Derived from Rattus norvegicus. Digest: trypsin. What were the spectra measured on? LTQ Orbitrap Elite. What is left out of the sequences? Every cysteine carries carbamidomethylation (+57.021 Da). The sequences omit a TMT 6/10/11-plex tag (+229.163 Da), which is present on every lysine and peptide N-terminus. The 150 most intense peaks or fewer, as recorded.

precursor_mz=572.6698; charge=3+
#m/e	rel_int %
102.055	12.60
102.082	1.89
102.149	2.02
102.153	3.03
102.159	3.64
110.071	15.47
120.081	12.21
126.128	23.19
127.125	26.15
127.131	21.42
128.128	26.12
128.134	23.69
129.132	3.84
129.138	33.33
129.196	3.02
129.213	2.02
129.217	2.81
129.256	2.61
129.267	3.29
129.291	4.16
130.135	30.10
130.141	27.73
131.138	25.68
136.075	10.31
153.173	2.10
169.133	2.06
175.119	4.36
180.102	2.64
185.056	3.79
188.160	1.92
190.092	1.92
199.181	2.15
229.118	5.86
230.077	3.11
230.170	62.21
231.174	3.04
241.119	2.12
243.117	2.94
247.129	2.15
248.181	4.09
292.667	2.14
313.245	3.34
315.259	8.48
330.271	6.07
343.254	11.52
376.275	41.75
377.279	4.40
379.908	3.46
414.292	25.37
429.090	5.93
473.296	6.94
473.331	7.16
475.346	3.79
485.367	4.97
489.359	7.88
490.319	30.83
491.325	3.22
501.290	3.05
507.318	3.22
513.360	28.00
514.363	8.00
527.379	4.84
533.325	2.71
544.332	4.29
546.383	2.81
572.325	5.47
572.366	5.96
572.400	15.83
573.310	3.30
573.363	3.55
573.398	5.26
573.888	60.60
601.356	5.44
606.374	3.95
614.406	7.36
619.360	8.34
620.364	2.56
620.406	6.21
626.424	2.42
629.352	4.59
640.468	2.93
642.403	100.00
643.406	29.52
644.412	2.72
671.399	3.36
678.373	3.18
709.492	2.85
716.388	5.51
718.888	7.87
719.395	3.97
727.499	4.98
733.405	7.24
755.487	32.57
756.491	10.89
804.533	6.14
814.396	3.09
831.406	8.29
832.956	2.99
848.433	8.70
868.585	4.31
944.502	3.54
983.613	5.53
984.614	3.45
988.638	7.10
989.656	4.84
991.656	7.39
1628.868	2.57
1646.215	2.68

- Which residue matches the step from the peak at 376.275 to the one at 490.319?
  The interval measures 114.044 and matches asparagine (N), residue mass 114.043.

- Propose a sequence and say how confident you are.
  LAVEILDNENK [99%]

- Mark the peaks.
  376.275 = y1, 490.319 = y2, 619.360 = y3, 733.405 = y4, 848.433 = y5, 343.254 = b1, 414.292 = b2, 513.360 = b3, 642.403 = b4, 755.487 = b5, 473.296 = y2-NH3, 601.356 = y3-H2O, 831.406 = y5-NH3, 678.373 = y10-H2O²⁺, 315.259 = a1, 485.367 = a3, 614.406 = a4, 229.118 = VE internal, 230.077 = DN internal, 102.055 = immonium E, 230.170 = cleaved tag, 126.128 = reporter, 127.125 = reporter, 127.131 = reporter, 128.128 = reporter, 128.134 = reporter, 129.132 = reporter, 129.138 = reporter, 130.135 = reporter, 130.141 = reporter, 131.138 = reporter, 231.174 = cleaved tag isotope, 377.279 = y1 isotope, 491.325 = y2 isotope, 514.363 = b3 isotope, 620.364 = y3 isotope, 643.406 = b4 isotope, 644.412 = b4 2nd isotope, 756.491 = b5 isotope